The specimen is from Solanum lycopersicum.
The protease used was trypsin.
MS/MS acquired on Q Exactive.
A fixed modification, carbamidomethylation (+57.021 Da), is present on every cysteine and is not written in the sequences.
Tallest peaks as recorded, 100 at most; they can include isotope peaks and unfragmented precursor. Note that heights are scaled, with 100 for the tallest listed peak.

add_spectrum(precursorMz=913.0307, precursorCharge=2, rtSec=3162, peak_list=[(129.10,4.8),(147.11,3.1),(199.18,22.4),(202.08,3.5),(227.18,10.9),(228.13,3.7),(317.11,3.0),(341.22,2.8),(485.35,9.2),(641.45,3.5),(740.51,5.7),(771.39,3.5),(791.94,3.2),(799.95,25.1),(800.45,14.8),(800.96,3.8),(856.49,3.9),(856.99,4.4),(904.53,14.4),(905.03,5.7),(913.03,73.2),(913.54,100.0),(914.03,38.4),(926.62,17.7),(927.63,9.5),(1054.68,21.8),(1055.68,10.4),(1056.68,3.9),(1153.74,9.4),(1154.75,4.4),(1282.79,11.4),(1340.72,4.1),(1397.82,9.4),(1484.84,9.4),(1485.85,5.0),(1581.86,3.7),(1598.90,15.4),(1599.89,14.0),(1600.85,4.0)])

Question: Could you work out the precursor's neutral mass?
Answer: Subtract 1.00728 from the m/z and multiply the result by 2: 1824.047 Da.

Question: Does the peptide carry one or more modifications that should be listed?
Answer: Modifications to report: none.

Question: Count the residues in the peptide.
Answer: 16 residues.

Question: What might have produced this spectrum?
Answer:
* IINSDEVQSVVRPIKK (high)

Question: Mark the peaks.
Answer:
- y1 +K, 147.11
- y4 +PIK, 485.35
- y5 +R, 641.45
- y6 +V, 740.51
- y8 +SV, 926.62
- y9 +Q, 1054.68
- y10 +V, 1153.74
- y11 +E, 1282.79
- y12 +D, 1397.82
- y13 +S, 1484.84
- y14 +N, 1598.90
- y14^2, 799.95
- y15^2 +I, 856.49
- b2 +II, 227.18
- b3 +N, 341.22
- b7, 771.39
- b12, 1340.72
- y1-H2O, 129.10
- y14-NH3, 1581.86
- a2, 199.18
- precursor-NH3^2, 904.53
- precursor^2, 913.03
- internal-NS, 202.08
- internal-IN, 228.13
- internal-NSD, 317.11
- y14^2 13C, 800.45
- y14^2 13C2, 800.96
- y15^2 13C, 856.99
- precursor-NH3^2 13C, 905.03
- precursor^2 13C, 913.54
- precursor^2 13C2, 914.03
- y8 13C, 927.63
- y9 13C, 1055.68
- y9 13C2, 1056.68
- y10 13C, 1154.75
- y13 13C, 1485.85
- y14 13C, 1599.89

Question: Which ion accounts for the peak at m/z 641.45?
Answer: m/z 641.45 is due to y5, that is, the last 5 residues (RPIKK), charge 1+.

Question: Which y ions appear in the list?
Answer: y1, y4, y5, y6, y8, y9, y10, y11, y12, y13, y14 and y15.